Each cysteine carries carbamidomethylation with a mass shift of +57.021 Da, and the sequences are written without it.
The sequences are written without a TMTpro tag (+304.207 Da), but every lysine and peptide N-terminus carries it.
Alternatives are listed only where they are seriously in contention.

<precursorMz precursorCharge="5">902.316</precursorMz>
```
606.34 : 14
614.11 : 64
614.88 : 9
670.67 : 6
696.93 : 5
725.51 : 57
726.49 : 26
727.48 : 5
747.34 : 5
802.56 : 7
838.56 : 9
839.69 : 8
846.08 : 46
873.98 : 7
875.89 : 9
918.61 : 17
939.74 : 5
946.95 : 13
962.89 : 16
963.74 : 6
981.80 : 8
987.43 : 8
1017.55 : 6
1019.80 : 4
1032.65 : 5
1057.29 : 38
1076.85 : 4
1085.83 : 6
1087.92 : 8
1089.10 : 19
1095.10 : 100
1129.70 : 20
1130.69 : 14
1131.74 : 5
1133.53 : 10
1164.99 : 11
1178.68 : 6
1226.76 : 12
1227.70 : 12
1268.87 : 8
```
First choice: ETAPVSQPENKPESKPGPVGPELPPGHIPIQVIR, 0.90
Intensity explained: 64%
Observed mass: 4506.544 Da
Order taken from the database: E1-A3, P4-V5, S6-Q7, P8-K15, P16-V19, P21-E22, G26-H27, P29-R34
Peak labels: 606.34 b3; 614.11 y11(2+); 670.67 y12(2+); 725.51 y6; 726.49 y6 13C; 802.56 b5; 838.56 y7; 962.89 b19(3+); 981.80 b20(3+); 987.43 y19(2+); 1017.55 b7; 1032.65 y9; 1057.29 b22(3+); 1095.10 b23(3+); 1129.70 y10; 1130.69 y10 13C; 1226.76 y11

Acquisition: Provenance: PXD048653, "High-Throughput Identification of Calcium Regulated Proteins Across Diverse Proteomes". Organism(s): Homo sapiens. Recorded for this sample: strain: HEK293T; material: cell lysate, soluble fraction after heating; treatment: thermal gradient 42-62 °C (PISA); fraction: 3. Protease for the digest: trypsin. Instrument and fragmentation method: Orbitrap Eclipse, CID. The fragment scans are low resolution (about ±0.5 m/z).